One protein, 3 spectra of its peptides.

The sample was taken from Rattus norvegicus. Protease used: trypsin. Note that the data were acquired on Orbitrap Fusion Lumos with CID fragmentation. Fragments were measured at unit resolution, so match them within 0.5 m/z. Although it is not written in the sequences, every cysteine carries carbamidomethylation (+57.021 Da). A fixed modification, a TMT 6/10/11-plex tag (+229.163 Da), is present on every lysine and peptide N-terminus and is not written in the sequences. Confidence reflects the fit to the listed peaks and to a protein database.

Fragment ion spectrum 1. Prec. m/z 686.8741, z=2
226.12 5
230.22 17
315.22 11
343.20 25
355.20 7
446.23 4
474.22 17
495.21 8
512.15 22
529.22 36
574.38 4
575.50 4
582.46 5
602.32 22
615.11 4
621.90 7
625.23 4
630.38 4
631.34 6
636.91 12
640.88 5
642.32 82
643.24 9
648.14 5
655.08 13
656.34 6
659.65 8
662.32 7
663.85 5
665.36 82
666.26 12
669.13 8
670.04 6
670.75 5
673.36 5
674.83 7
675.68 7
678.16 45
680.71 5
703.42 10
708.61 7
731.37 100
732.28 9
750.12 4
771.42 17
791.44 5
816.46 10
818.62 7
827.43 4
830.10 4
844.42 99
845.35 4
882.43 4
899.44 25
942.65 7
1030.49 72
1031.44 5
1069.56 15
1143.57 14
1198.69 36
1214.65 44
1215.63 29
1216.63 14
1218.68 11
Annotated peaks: {"a1": 315.22, "b1": 343.20, "a2": 446.23, "b2": 474.22, "y4-17": 512.15, "y4": 529.22, "a3": 574.38, "b3": 602.32, "y5-17": 625.23, "y5": 642.32, "y5 iso1": 643.24, "parent-18^2": 678.16, "a4": 703.42, "b4": 731.37, "b4 iso1": 732.28, "y6": 771.42, "a5": 816.46, "b5-17": 827.43, "b5": 844.42, "b5 iso1": 845.35, "y7-17": 882.43, "y7": 899.44, "y8": 1030.49, "y8 iso1": 1031.44, "b7": 1069.56, "b8": 1198.69}
Best candidate: LMQELPQER (99%)

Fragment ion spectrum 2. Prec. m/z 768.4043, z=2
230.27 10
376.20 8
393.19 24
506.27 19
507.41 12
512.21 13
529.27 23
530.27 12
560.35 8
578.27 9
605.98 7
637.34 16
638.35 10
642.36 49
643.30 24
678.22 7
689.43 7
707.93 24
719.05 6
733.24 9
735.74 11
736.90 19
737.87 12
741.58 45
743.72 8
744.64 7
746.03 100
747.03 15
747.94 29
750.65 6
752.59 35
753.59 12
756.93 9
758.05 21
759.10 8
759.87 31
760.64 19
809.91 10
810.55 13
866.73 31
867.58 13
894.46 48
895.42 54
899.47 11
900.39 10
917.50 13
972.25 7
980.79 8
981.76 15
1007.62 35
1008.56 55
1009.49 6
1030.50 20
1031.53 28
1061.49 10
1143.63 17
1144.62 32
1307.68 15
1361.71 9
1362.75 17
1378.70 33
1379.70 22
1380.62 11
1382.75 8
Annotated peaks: {"b1": 393.19, "b2": 506.27, "y4-17": 512.21, "y4": 529.27, "b3": 637.34, "y5": 642.36, "y5 iso1": 643.30, "parent-18^2": 759.87, "b5": 894.46, "y7": 899.47, "b6": 1007.62, "y8": 1030.50, "y9": 1143.63, "b9": 1361.71}
Best candidate: YLMQELPQER (99%)

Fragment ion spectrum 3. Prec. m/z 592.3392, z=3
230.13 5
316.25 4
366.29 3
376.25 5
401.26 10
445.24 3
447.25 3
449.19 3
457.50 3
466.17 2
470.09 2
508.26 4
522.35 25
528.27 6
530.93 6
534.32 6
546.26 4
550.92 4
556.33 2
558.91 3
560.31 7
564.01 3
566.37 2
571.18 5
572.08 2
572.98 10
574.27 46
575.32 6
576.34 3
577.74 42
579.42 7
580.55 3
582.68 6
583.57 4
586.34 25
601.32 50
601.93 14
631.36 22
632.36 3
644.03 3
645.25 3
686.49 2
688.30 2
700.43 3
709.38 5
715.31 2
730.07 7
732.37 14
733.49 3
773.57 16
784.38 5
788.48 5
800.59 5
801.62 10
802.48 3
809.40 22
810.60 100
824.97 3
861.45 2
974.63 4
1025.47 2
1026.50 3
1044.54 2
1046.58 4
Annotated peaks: {"y1": 376.25, "b6^2 or y9^3": 401.26, "b3": 445.24, "y2": 447.25, "b8^2": 522.35, "y3": 534.32, "b9^2": 572.98, "b4": 574.27, "b4 iso1": 575.32, "parent-18^3": 586.34, "y9^2": 601.32, "y4": 631.36, "y4 iso1": 632.36, "b12^2": 700.43, "y12^2": 730.07, "y5": 732.37, "y5 iso1": 733.49, "b6-17": 784.38, "b6": 801.62, "b6 iso1": 802.48, "y6": 861.45, "y7": 974.63, "b8-17": 1026.50}
Best candidate: SGAEARLETPSAK (99%)

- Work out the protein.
  Long-chain specific acyl-CoA dehydrogenase, mitochondrial (Acadl, P15650).

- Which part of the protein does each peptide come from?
  SGAEARLETPSAK (30-42), YLMQELPQER (283-292), LMQELPQER (284-292).

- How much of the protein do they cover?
  A total of 23 of 430 residues (5%).